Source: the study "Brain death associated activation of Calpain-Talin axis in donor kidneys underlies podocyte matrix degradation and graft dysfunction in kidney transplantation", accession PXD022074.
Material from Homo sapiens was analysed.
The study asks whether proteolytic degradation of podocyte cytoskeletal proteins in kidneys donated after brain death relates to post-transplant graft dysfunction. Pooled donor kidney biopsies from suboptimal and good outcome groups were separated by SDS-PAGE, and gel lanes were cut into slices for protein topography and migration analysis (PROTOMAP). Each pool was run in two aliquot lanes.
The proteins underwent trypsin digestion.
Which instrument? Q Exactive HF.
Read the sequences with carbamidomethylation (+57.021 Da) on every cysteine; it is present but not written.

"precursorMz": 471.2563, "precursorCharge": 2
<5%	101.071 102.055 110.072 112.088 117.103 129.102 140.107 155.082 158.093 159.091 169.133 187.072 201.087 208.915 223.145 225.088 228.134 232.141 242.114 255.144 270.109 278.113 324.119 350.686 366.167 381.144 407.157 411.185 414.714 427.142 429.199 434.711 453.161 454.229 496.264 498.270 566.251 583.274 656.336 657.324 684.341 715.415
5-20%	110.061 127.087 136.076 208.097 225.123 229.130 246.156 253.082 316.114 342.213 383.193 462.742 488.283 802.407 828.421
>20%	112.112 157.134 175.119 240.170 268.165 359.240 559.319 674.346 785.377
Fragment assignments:
- 175.119: y1 +R
- 246.156: y2 +A
- 359.240: y3 +I
- 488.283: y4 +E
- 559.319: y5 +A
- 674.346: y6 +D
- 802.407: y7 +Q
- 140.107: b1 +[Delta:H(2)C(2)]-L
- 268.165: b2 +Q
- 383.193: b3 +D
- 454.229: b4 +A
- 583.274: b5 +E
- 158.093: y1-17
- 229.130: y2-17
- 342.213: y3-17
- 656.336: y6-18
- 657.324: y6-17
- 785.377: y7-17
- 366.167: b3-17
- 566.251: b5-17
- 112.112: a1
- 240.170: a2
- 462.742: parent-17(2+)
- 187.072: internal-DA
- 201.087: internal-AE
- 316.114: internal-DAE
- 429.199: internal-DAEI
- 101.071: Q immonium
- 102.055: E immonium
- 112.088: R-17 immonium
Candidates, best first:
- [Delta:H(2)C(2)]-LQDAEIAR - 0.90
Modified residues: an acetaldehyde adduct on the N-terminus
Mass error: +0.3 ppm
Share of listed intensity explained: 72%
Cleavages seen: 7 of 7
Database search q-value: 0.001
Organism: Homo sapiens
Residues whose order the peaks leave open: none